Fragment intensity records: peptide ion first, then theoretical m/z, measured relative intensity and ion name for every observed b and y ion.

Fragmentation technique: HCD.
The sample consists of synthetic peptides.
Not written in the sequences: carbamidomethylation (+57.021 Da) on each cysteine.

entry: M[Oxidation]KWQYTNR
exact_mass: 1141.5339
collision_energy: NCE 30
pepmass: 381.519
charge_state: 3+
mass: [175.1190,195.6084,231.6121,276.1376,277.1401,289.1619,390.2096,462.2169,553.2729,590.2755,681.3315,867.4108]
relInt: [320,20,20,70,20,430,999,50,390,20,70,30]
label: ["y1","y3 2+","b3 2+","b2","y4 2+","y2","y3","b3","y4","b4","y5","y6"]

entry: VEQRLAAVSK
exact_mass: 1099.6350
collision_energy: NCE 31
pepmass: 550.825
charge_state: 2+
mass: [147.1128,229.1183,234.1448,333.2133,349.2032,384.7218,404.2504,436.7693,475.2875,477.7720,501.2906,513.2780,588.3715,626.3621,697.3992,744.4727,768.4363,867.5047,872.5312,954.5367,1001.5738]
relInt: [340,70,859,120,50,100,100,549,40,40,100,40,30,40,150,30,689,999,90,370,50]
label: ["y1","b2","y2","y3","b6 2+","b7 2+","y4","y8 2+","y5","b9 2+","y9 2+","b4","y6","b5","b6","y7","b7","b8","y8","b9","y9"]

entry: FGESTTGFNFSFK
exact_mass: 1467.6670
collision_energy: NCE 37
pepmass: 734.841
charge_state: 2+
mass: [147.1128,205.0972,294.1812,334.1397,381.2133,421.1718,528.2817,642.3246,789.3930,846.4145,947.4622,1048.5098,1135.5419,1264.5845,1321.6060]
relInt: [220,999,270,220,440,80,310,240,120,330,240,120,110,10,40]
label: ["y1","b2","y2","b3","y3","b4","y4","y5","y6","y7","y8","y9","y10","y11","y12"]

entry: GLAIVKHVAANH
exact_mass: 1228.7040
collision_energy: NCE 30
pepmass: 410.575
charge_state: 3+
mass: [156.0768,171.1128,242.1499,270.1197,324.6642,341.1568,355.2340,360.2318,388.7117,412.1939,438.2459,494.7880,511.2623,530.3065,648.3212,719.4563,776.4162,875.4846]
relInt: [949,829,330,210,539,210,30,20,370,619,549,370,470,999,659,80,240,140]
label: ["y1","b2","b3","y2","y6 2+","y3","b4","b7 2+","y7 2+","y4","y8 2+","y9 2+","y5","y10 2+","y6","b7","y7","y8"]

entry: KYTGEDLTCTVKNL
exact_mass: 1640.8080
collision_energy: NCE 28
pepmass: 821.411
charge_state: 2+
mass: [246.1448,292.1656,374.2398,393.2133,473.3082,574.3559,579.2773,694.3043,698.8425,734.3865,755.8640,807.3883,835.4342,908.4360,948.5182,1063.5452,1068.4667,1169.5143,1249.6093,1268.5828,1350.6570,1396.6777]
relInt: [307,307,999,154,154,154,154,307,77,154,922,231,231,231,154,154,154,307,154,768,231,154]
label: ["y2","b2","y3","b3","y4","y5","b5","b6","b12 2+","y6","b13 2+","b7","y7","b8","y8","y9","b9","b10","y11","b11","y12","b12"]

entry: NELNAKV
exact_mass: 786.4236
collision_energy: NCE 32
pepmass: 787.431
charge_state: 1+
mass: [244.0928,246.1812,317.2183,357.1768,431.2613,471.2198,542.2569,544.3453,670.3519,673.3879]
relInt: [999,380,270,689,370,440,659,260,80,40]
label: ["b2","y2","y3","b3","y4","b4","b5","y5","b6","y6"]

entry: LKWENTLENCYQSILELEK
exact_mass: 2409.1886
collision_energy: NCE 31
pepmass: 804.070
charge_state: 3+
mass: [147.1128,242.1863,276.1554,389.2395,428.2656,443.2451,518.2820,557.3082,564.7878,631.3661,644.8032,671.3511,744.4502,772.3988,831.4822,885.4828,959.5408,1014.5255,1122.6041,1128.5684,1282.6348,1288.5990,1451.6624]
relInt: [250,180,200,420,80,110,340,80,100,579,140,80,300,260,999,150,509,270,320,160,90,80,70]
label: ["y1","b2","y2","y3","b3","b7 2+","y4","b4","b9 2+","y5","b10 2+","b5","y6","b6","y7","b7","y8","b8","y9","b9","y10","b10","b11"]

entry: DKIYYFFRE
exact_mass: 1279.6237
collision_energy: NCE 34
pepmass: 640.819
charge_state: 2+
mass: [148.0604,244.1292,304.1616,357.2133,451.2299,520.2766,583.3057,598.2984,761.3617,924.4250,1037.5090]
relInt: [130,579,40,390,80,60,60,210,390,999,420]
label: ["y1","b2","y2","b3","y3","b4","y8 2+","y4","y5","y6","y7"]

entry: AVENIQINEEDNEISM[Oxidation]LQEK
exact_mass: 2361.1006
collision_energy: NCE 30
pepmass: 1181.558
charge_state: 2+
mass: [171.1128,276.1554,300.1554,404.2140,414.1983,517.2980,527.2824,655.3409,664.3334,751.3655,768.4250,864.4495,993.4921,1107.5350,1222.5620,1351.6046,1594.6901]
relInt: [360,200,190,110,669,310,709,290,210,999,100,200,70,220,100,60,300]
label: ["b2","y2","b3","y3","b4","y4","b5","b6","y5","y6","b7","y7","y8","y9","y10","y11","y13"]

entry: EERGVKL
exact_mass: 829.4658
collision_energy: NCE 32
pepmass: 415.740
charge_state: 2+
mass: [132.1019,260.1969,286.1454,286.6976,350.1928,351.2189,415.1936,472.2150,571.2834,572.3879,699.3784]
relInt: [609,280,80,60,270,70,200,360,999,70,659]
label: ["y1","y2","b5 2+","y5 2+","b6 2+","y6 2+","b3","b4","b5","y5","b6"]

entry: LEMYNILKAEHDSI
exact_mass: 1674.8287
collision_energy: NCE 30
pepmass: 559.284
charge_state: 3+
mass: [110.0706,132.1019,219.1339,243.1339,374.1744,471.2198,570.3064,651.2807,651.8381,671.2995,717.3583,764.3647,772.8743,781.8796,799.3945,912.4785,1025.5626,1139.6055,1302.6688]
relInt: [50,250,50,789,50,130,130,60,420,220,999,40,180,559,290,330,110,150,50]
label: ["immonium H","y1","y2","b2","b3","y4","y10 2+","b5","y11 2+","y6","y12 2+","b6","b13 2+","y13 2+","y7","y8","y9","y10","y11"]

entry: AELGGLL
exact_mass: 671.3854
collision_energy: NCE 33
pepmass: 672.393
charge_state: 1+
mass: [132.1019,201.0870,245.1860,314.1711,359.2289,371.1925,428.2140,472.3130,541.2980]
relInt: [80,999,240,280,170,210,769,290,360]
label: ["y1","b2","y2","b3","y4","b4","b5","y5","b6"]

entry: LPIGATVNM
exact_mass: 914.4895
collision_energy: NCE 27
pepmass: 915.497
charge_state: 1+
mass: [211.1441,264.1013,324.2282,363.1697,381.2496,452.2867,464.2173,535.2545,553.3344,592.2759,652.4028,705.3600,802.4128]
relInt: [450,290,190,70,240,679,80,60,819,230,999,110,549]
label: ["b2","y2","b3","y3","b4","b5","y4","y5","b6","y6","b7","y7","y8"]